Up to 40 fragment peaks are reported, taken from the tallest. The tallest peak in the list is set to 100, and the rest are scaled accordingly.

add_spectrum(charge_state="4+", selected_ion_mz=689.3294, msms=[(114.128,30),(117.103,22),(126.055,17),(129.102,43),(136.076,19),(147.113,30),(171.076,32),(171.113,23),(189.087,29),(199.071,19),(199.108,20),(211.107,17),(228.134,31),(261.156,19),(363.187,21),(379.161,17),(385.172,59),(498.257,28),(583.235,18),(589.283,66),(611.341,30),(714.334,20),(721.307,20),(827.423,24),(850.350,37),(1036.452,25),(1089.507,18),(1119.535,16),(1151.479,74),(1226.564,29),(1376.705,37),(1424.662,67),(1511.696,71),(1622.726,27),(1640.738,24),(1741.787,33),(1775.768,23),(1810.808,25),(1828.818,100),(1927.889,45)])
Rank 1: ESPTADLLVSTESPTHENEKPESEK (99%)
Modified residues: none
Theoretical neutral mass: 2753.2879 Da
Precursor error: +0.2 ppm
Backbone bonds with an ion: 12 of 24
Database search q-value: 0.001
Residues the ladder does not order: E1-L7, P14-T15, E17-K20, P21-E22, S23-E24
Peak labels: 1828.82 [y16], 1511.70 [y13], 1424.66 [y12], 589.28 [y5], 385.17 [int(PTAD)], 1927.89 [y17], 129.10 [y1-H2O], 1741.79 [y15], 611.34 [int(PTADLL)], 147.11 [y1], 1226.56 [y10], 189.09 [a2], 498.26 [int(PTADL)], 1622.73 [y14-H2O], 1810.81 [y16-H2O], 1640.74 [y14], 171.11 [int(PT-CO)], 363.19 [y3], 199.11 [int(PT)], 714.33 [b7], 199.07 [b2-H2O], 583.24 [b6-H2O], 1089.51 [y9]

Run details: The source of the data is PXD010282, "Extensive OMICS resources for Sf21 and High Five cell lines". Species in the dataset: Spodoptera frugiperda and Trichoplusia ni. Proteins were digested with trypsin. Note that fragments of known charge are reported as if singly charged.